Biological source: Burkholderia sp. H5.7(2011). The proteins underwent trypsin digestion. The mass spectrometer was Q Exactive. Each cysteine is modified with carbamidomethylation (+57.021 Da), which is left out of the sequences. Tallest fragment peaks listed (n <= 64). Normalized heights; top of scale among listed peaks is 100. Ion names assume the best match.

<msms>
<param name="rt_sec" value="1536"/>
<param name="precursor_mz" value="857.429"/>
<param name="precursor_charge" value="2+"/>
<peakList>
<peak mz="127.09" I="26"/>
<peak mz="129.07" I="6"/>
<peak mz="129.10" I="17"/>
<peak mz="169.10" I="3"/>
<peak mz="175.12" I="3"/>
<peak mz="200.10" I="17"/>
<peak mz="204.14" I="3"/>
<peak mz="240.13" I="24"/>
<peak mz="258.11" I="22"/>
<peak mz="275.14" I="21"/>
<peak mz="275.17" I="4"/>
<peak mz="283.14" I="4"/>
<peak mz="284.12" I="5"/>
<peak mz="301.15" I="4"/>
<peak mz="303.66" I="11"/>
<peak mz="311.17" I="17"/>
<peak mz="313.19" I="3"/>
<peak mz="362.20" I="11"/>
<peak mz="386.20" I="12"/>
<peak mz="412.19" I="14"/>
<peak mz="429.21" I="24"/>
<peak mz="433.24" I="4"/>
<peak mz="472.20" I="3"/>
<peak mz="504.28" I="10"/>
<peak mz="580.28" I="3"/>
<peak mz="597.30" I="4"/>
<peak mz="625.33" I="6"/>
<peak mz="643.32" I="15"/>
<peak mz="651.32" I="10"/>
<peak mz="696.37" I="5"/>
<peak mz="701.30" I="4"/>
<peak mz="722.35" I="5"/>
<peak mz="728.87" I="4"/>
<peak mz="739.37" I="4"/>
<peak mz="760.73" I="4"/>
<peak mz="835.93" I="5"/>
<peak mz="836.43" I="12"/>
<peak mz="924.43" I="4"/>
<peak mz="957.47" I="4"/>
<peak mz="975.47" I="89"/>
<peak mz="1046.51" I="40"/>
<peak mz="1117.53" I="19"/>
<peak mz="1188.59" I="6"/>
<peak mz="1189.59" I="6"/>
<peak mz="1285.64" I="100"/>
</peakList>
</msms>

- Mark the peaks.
  204.14: y2 +GK, 275.17: y3 +A, 362.20: y4 +S, 433.24: y5 +A, 504.28: y6 +A, 975.47: y11, 1046.51: y12 +A, 1117.53: y13 +A, 1188.59: y14 +A, 1285.64: y15 +P, 643.32: y15++, 728.87: y16++ +K[+43.0058], 129.07: b2 +AG, 258.11: b3 +E, 429.21: b4 +K[+43.0058], 597.30: b6 +PA, 739.37: b8 +AA, 836.43: b9 +P, 129.10: y1-H2O, 957.47: y11-H2O, 412.19: b4-NH3, 580.28: b6-NH3, 651.32: b7-NH3, 722.35: b8-NH3, 169.10: int. PA, 240.13: int. PAA, 283.14: int. EK[+43.0058]-H2O, 301.15: int. EK[+43.0058], 311.17: int. PAAA, 472.20: int. PTSAD, 1189.59: y14 isotope

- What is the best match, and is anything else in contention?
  {"AGEK[+43.0058]PAAAPTSADAASAGK": "probable, 90%"}